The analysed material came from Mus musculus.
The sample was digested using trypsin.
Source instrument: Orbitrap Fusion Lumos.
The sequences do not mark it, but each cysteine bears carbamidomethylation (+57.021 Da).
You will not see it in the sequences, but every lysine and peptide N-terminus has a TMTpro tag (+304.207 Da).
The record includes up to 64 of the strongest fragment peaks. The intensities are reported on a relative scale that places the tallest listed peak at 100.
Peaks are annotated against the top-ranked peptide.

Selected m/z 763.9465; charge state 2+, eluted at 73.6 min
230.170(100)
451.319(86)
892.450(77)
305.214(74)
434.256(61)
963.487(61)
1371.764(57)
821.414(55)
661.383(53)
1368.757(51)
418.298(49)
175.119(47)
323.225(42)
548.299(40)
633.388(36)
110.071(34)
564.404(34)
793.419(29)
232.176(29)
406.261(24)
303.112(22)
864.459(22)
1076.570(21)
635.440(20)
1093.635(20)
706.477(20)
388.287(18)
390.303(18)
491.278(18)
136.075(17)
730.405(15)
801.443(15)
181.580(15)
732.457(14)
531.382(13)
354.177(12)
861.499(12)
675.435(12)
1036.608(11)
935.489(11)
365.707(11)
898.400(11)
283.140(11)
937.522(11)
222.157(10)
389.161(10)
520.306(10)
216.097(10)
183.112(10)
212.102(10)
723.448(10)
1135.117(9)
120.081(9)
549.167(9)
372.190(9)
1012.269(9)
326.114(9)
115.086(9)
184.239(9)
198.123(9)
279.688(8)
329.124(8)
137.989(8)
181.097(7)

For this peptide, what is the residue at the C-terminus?
The residue is lysine (K).

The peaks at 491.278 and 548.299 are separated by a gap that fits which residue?
Observed 57.021, residue mass 57.021, matched to glycine (G).

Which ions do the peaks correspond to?
451.319,y1
564.404,y2
635.440,y3
706.477,y4
1036.608,y7
1093.635,y8
434.256,b1
491.278,b2
548.299,b3
661.383,b4
821.414,b5
892.450,b6
963.487,b7
1076.570,b8
406.261,a1
520.306,a3
633.388,a4
793.419,a5
864.459,a6
935.489,a7
303.112,internal CAA
305.214,cleaved tag

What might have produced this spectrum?
EGGLCAALK
Assignment confidence: 0.99